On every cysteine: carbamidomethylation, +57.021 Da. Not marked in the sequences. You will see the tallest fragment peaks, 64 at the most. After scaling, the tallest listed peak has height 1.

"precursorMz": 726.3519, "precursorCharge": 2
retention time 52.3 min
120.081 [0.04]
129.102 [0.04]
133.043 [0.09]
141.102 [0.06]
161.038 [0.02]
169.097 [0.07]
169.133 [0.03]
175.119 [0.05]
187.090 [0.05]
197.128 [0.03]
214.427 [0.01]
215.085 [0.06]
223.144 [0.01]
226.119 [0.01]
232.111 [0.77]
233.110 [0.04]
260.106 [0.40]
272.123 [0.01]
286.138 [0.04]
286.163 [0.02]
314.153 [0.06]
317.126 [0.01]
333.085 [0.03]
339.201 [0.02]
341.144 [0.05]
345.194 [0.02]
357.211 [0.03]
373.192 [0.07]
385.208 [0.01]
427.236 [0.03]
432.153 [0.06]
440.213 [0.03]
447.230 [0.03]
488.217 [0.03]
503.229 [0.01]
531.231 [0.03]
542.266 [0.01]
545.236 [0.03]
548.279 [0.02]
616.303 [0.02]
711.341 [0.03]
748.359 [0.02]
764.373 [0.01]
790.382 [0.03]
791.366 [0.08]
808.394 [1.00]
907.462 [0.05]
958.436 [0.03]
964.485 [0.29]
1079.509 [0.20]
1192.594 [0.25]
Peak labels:
m/z 133.04: a1+
m/z 169.13: int VP-CO
m/z 175.12: y1+
m/z 197.13: int VP
m/z 232.11: a2+
m/z 260.11: b2+
m/z 272.12: int DGV
m/z 286.14: int IDG
m/z 345.19: a3+
m/z 373.19: b3+
m/z 385.21: int VIDG
m/z 447.23: y4+
m/z 488.22: b4+
m/z 545.24: b5+
m/z 548.28: y5+
m/z 711.34: y6+
m/z 790.38: y7-H2O+
m/z 791.37: y7-NH3+
m/z 808.39: y7+
m/z 907.46: y8+
m/z 964.49: y9+
m/z 1079.51: y10+
m/z 1192.59: y11+
Ranked matches:
- CVIDGVPYTGNTR	confident
Modified residues: only the fixed ones
Formula: C61H98N18O21S
Calculated monoisotopic mass: 1450.6875 Da
Precursor mass error: +1.2 ppm
Share of listed intensity explained: 80%
Bonds covered: 9 of 12
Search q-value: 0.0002
Protein: Uncharacterized protein (DPMN_031324, A0A9D4RH80)
Measured neutral mass: 1450.689 Da
Order not shown by the fragments: C1-V2, G10-T12

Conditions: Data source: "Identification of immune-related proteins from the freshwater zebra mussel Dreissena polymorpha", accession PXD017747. In terms of species, the sample is from Dreissena polymorpha. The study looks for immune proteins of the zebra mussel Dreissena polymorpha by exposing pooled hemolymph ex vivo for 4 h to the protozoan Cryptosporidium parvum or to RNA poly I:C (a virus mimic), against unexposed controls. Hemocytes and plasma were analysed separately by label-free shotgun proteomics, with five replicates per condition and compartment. The protease here was trypsin. Which instrument? Q Exactive HF.